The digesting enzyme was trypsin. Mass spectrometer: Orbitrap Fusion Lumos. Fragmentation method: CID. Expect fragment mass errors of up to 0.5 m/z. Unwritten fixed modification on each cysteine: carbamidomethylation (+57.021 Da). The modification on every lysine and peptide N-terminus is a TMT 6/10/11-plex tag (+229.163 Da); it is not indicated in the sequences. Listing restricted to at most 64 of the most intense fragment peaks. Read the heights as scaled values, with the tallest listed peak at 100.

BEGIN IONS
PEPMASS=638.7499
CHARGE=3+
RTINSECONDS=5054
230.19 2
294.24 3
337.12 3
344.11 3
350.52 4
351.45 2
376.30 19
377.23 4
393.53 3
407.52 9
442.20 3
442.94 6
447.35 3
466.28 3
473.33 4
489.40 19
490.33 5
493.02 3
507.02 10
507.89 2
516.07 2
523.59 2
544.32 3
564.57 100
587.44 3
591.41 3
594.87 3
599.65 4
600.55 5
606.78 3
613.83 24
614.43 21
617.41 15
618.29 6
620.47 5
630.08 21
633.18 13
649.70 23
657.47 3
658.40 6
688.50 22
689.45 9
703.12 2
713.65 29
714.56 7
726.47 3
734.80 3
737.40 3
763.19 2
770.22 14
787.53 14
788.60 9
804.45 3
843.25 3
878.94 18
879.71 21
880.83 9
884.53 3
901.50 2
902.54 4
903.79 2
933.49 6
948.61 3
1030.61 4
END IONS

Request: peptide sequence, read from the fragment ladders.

A neutral mass of 1913.228 Da follows from the precursor at m/z 638.7499 with charge 3+.

y-ion series, C-terminus onward, starting at 19.018 (water plus a proton):
y1 376.30: +357.28 = K(+229.16)
y2 489.40: +113.10 = L/I
y3 617.41: +128.01 = Q
y4 688.50: +71.09 = A
y5 787.53: +99.03 = V
y6 902.54: +115.01 = D
y7 1030.61: +128.07 = Q
Last y ion to whole peptide (MH+): 883.63 = a gap that this step does not resolve

Result: [883.63 Da]QDVAQLK, incomplete where a mass is shown. I and L are not distinguished.

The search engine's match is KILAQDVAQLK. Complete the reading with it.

The gap of 883.63 is [TMT6plex]-K[TMT6plex]ILA, calculated 883.626.
Peptide mass: 1913.228 Da (calculated).

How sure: very high, 99%
Fragment assignments:
b1++	294.24
y1	376.30
y1 isotope	377.23
b3++	407.52
y2	489.40
y2 isotope	490.33
b5++ or y7-H2O++	507.02
b6++	564.57
b1	587.44
b7++	613.83
y3	617.41
y3 isotope	618.29
b8++	649.70
y4	688.50
y4 isotope	689.45
b9++	713.65
b10++	770.22
y5	787.53
y5 isotope	788.60
y6	902.54
y7	1030.61